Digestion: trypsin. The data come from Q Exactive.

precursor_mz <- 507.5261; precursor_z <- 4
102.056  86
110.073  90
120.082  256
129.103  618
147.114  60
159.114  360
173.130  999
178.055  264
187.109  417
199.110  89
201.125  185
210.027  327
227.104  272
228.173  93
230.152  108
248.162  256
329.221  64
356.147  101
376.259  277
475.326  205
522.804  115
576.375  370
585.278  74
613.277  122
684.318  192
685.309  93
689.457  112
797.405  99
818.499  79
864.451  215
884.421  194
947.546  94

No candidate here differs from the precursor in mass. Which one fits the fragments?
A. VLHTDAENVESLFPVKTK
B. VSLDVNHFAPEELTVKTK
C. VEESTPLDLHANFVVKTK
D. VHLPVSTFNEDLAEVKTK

B = VSLDVNHFAPEELTVKTK. b and y ion matches: 5 for A, 12 for B, 5 for C and 5 for D.

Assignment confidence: 99%
Fragment assignments: 102.056 is imm(E), 110.073 is imm(H), 120.082 is imm(F), 129.103 is y1-H2O, 147.114 is y1, 159.114 is y4^3, 173.130 is internal SL-CO, 187.109 is b2, 199.110 is internal PE-CO, 201.125 is internal SL, 227.104 is internal PE, 228.173 is internal VK, 230.152 is y2-H2O, 248.162 is y2, 329.221 is internal TVK, 356.147 is internal PEE, 376.259 is y3, 475.326 is y4, 522.804 is y9^2, 576.375 is y5, 689.457 is y6, 818.499 is y7, 864.451 is y15^2, 947.546 is y8